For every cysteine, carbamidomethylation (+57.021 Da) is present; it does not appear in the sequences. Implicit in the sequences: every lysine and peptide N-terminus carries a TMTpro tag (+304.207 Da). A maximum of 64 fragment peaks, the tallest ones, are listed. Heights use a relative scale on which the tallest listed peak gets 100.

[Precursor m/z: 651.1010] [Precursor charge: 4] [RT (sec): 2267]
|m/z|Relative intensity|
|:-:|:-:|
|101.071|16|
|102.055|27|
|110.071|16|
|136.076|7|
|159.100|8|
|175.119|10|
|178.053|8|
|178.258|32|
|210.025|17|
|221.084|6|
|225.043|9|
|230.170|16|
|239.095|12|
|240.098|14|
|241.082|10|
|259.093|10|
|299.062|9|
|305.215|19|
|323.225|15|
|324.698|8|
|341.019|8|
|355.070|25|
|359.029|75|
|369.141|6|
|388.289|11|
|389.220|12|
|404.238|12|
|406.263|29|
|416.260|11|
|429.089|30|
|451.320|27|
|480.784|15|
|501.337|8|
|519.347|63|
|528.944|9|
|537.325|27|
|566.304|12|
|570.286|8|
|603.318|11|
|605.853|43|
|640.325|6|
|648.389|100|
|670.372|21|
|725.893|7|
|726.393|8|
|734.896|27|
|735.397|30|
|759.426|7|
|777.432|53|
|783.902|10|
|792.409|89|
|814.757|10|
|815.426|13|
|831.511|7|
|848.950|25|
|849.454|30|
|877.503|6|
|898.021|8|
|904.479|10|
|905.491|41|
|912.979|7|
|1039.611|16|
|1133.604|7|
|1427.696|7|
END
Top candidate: TIEEQLDEEHLESHRK (near certain, 99%)
Modifications: only the fixed ones
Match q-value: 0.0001
Taxon: Mus musculus
Order not fixed by the main ion series: S13-R15
Annotated peaks:
mz,ion
451.320,y(1) +K
831.511,y(4) +SHR
416.260,y(4)++
480.784,y(5)++ +E
537.325,y(6)++ +L
605.853,y(7)++ +H
404.238,y(7)+++
670.372,y(8)++ +E
734.896,y(9)++ +E
792.409,y(10)++ +D
848.950,y(11)++ +L
566.304,y(11)+++
912.979,y(12)++ +Q
406.263,b(1) +T
519.347,b(2) +I
648.389,b(3) +E
777.432,b(4) +E
905.491,b(5) +Q
1133.604,b(7) +LD
725.893,y(9)-H2O++
783.902,y(10)-NH3++
501.337,b(2)-H2O
759.426,b(4)-H2O
241.082,EE-H2O internal
259.093,EE internal
101.071,imm. Q
102.055,imm. E
110.071,imm. H
305.215,whole tag
726.393,y(9)-H2O++ isotope
735.397,y(9)++ isotope
849.454,y(11)++ isotope

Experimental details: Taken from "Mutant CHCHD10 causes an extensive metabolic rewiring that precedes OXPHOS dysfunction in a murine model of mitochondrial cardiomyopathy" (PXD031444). Origin (species): Mus musculus. Experimental condition: material: heart. Enzymatic digestion was performed using trypsin. These are HCD spectra acquired on Orbitrap Fusion Lumos.